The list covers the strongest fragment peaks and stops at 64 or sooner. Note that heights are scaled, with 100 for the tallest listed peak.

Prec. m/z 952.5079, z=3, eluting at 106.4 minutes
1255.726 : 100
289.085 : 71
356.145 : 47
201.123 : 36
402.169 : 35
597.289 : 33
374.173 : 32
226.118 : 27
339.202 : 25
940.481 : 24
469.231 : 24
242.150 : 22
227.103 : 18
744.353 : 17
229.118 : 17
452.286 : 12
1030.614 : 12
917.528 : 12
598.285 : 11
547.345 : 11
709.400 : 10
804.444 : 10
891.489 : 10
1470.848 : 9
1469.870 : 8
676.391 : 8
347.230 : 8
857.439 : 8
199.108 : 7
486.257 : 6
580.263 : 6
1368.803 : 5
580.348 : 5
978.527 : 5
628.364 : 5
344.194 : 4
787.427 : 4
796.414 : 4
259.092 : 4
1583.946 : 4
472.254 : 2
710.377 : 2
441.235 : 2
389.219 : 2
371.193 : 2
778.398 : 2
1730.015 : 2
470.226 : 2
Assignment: (+42.01)-MDLQPEELQFLTIPQLLQESISIK
Confidence: very high, 99%
PTMs: acetylation on the N-terminus; Molecular formula: C129H211N29O41S; Calculated mass: 2854.5038 Da; Precursor error: -0.7 ppm; Order not shown by the fragments: M1-D2, Q4-Q9, F10-L11, P14-Q15, S20-I21, S22-K24
Assigned peaks: 347.230 y3; 547.345 y5; 676.391 y6; 804.444 y7; 917.528 y8; 1030.614 y9; 1255.726 y11; 628.364 y11^2; 1368.803 y12; 1469.870 y13; 1730.015 y15; 289.085 b2; 402.169 b3; 787.427 y7-NH3; 374.173 a3; 199.108 int PE-CO; 201.123 int SI; 226.118 int QP; 227.103 int PE; 229.118 int DL; 242.150 int LQ; 259.092 int EE; 339.202 int LQP; 356.145 int PEE; 371.193 int ELQ; 389.219 int LQF; 452.286 int IPQL; 469.231 int PEEL; 580.348 int PQLLQ; 597.289 int PEELQ; 744.353 int PEELQF

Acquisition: Sample organism: Arabidopsis thaliana. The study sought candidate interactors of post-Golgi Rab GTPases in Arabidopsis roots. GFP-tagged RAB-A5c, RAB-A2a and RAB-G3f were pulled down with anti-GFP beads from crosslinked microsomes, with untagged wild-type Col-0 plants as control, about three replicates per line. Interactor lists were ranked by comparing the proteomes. The peptides result from digestion with trypsin. MS/MS acquired on Q Exactive.